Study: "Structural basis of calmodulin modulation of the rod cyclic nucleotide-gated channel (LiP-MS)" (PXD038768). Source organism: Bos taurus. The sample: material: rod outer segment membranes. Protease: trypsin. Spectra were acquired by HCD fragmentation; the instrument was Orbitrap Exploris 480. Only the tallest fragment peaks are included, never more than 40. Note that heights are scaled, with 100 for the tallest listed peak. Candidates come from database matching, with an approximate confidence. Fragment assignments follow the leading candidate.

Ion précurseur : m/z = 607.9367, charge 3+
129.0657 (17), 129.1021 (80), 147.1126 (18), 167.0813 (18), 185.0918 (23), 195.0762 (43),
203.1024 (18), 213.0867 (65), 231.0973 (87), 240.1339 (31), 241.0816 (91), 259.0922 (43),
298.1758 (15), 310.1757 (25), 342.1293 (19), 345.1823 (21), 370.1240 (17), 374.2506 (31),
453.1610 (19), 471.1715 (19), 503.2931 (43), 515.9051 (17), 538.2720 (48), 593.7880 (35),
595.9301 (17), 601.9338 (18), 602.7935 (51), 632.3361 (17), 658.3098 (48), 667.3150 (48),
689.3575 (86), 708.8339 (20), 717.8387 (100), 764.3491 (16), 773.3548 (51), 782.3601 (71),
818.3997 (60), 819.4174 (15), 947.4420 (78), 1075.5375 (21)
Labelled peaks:
* 147.1126 = y1
* 374.2506 = y3
* 503.2931 = y4
* 632.3361 = y5
* 689.3575 = y6
* 345.1823 = y6++
* 818.3997 = y7
* 947.4420 = y8
* 1075.5375 = y9
* 538.2720 = y9++
* 602.7935 = y10++
* 667.3150 = y11++
* 717.8387 = y12++
* 782.3601 = y13++
* 259.0922 = b2
* 129.1021 = y1-H2O
* 593.7880 = y10-H2O++
* 658.3098 = y11-H2O++
* 708.8339 = y12-H2O++
* 773.3548 = y13-H2O++
* 241.0816 = b2-H2O
* 370.1240 = b3-H2O
* 471.1715 = b4-H2O
* 231.0973 = a2
* 601.9338 = precursor-H2O+++
Candidate: EEETEEKEEGEEARK (0.99)
Modifications: none | Molecular formula: C72H116N20O35 | Neutral mass: 1820.788 Da